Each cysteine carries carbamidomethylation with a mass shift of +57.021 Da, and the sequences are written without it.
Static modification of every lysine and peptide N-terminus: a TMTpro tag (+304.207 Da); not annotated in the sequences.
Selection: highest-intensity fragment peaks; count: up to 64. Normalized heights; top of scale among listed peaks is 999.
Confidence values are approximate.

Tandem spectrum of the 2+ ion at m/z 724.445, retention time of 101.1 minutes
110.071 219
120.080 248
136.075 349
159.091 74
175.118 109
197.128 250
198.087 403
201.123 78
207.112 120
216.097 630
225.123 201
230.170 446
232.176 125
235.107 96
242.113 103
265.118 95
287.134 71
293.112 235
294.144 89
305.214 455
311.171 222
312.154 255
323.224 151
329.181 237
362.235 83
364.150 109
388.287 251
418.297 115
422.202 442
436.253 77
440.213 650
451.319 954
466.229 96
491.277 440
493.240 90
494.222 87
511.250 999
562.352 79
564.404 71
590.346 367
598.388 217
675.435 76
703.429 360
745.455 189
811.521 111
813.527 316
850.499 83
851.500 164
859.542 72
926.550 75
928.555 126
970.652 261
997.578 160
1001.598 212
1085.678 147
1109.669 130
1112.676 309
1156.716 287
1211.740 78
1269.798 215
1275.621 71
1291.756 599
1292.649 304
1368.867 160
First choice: GEVLFFK
ID confidence: very likely
Next best: GEVIFFK (long shot)
Modified residues: only the fixed ones
Molecular formula: C58[13C]14H112N10[15N]4O16
Calculated monoisotopic mass: 1446.8732 Da
Share of listed intensity explained: 24%
Bonds covered: 6 of 6
Residues the ladder does not order: none
Identified fragments (best match): 120.080 immonium F; 305.214 cleaved tag; 362.235 b1; 451.319 y1; 491.277 b2; 562.352 a3; 590.346 b3; 598.388 y2; 675.435 a4; 703.429 b4; 745.455 y3; 850.499 b5

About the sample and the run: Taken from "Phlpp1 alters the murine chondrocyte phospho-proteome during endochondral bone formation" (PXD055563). The sample comes from Mus musculus. Sample conditions: material: chondrocytes; extract: total protein (unenriched); fraction: 03. Digestion was done with trypsin. Spectrometer: Orbitrap Fusion Lumos.